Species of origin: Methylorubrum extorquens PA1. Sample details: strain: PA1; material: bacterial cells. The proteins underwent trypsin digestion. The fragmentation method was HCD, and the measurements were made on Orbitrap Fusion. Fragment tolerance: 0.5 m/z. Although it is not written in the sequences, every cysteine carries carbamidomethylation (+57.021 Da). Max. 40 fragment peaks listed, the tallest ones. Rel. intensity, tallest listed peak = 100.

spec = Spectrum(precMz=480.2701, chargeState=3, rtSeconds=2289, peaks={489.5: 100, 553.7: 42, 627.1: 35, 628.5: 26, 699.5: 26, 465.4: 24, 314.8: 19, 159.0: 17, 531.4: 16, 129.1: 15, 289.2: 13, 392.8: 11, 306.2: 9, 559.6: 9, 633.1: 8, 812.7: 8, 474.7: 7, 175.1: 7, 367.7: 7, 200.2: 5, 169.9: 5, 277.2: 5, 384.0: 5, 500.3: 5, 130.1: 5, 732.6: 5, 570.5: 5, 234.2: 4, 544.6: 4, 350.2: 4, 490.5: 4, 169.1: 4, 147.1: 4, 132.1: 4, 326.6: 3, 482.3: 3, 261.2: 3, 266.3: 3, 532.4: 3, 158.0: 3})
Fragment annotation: y1 +R 175.1 | y4 +TVR 531.4 | y4^2+ 266.3 | y8^2+ 489.5 | y9^2+ +K 553.7 | y10^2+ +F 627.1 | b10^2+ 633.1 | a2 306.2 | W immonium 159.0 | y4 isotope 532.4
Top hit: WFKPVSYTVRR, 0.99
PTMs: none
Chemical formula: C69H103N19O15
Theoretical neutral mass: 1437.7881 Da
Error: +0.3 ppm
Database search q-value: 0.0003
Taxon: Methylorubrum extorquens
Observed mass: 1437.788 Da
Order taken from the database: P4-Y7, T8-R10